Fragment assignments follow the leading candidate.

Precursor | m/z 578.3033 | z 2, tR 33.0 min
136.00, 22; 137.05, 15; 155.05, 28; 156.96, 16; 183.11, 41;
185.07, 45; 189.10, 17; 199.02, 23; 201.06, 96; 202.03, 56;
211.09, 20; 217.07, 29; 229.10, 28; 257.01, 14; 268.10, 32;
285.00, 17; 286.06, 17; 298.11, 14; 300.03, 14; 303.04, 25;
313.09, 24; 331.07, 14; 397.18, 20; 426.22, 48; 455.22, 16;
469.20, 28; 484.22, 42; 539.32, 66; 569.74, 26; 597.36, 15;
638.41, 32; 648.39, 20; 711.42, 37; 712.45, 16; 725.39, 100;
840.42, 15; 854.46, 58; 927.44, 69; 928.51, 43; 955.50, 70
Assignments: y1 = 155.05, a2 = 201.06, b2-H2O = 211.09, b2 = 229.10, y2 = 268.10, b3-H2O = 298.11, y3 = 397.18, y8-H2O²⁺ = 455.22, y4 = 484.22, y5 = 597.36, y6 = 711.42, y6 isotope = 712.45, y7 = 840.42, y8 = 927.44, y8 isotope = 928.51
Candidate: EVSENLSEIK(+8.01) [0.99]
Modifications: a heavy SILAC label on K10
Error: +0.9 ppm
Share of listed intensity explained: 37%
Backbone bonds with an ion: 8 of 9
Protein match: Ribosomal RNA-processing protein 15 (RRP15, Q06511)
Precursor neutral mass: 1154.592 Da
Residues whose order the peaks leave open: E1-V2

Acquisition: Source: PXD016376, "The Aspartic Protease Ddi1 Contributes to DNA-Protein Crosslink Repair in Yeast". Source organism: Saccharomyces cerevisiae. Conditions of this sample: material: chromatin fraction. Digestion of the proteins employed trypsin. Instrument: Orbitrap Fusion, HCD. MS2 resolution: low (0.5 m/z tolerance).